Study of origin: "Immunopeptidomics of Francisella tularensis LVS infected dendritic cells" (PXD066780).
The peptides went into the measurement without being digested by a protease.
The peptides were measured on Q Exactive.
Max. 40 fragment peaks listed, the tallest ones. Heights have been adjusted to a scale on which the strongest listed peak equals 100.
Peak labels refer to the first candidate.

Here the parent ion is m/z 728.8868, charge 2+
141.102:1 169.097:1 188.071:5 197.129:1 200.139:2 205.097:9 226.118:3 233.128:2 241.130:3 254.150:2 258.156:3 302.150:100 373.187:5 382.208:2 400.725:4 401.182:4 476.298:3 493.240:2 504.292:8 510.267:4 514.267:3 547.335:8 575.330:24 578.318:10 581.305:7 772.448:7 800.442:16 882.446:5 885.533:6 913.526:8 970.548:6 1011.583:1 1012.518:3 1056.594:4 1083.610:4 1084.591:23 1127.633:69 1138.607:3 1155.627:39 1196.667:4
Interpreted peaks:
205.10  y(1)
302.15  y(2)
373.19  y(3)
882.45  y(9)
258.16  b(2)
504.29  b(4)
575.33  b(5)
800.44  b(8)
400.73  b(8)²⁺
913.53  b(9)
970.55  b(10)
1084.59  b(11)
1155.63  b(12)
578.32  b(12)²⁺
241.13  b(2)-NH3
1138.61  b(12)-NH3
476.30  a(4)
547.34  a(5)
772.45  a(8)
885.53  a(9)
1056.59  a(11)
1127.63  a(12)
141.10  internal AP-CO
169.10  internal AP
226.12  internal APG
510.27  internal PGALGN
Potential peptides:
* TRFVAPGALGNAPW	very strong, 99%
PTMs: none
Elemental formula: C68H101N19O17
Monoisotopic mass: 1455.7623 Da
Cleavages seen: 9 of 13
Source protein: E3 ubiquitin-protein ligase RNF149 (Rnf149, Q3U2C5)
Protein's organism: Mus musculus
Measured neutral mass: 1455.759 Da
Order not shown by the fragments: T1-R2, F3-V4, P6-A8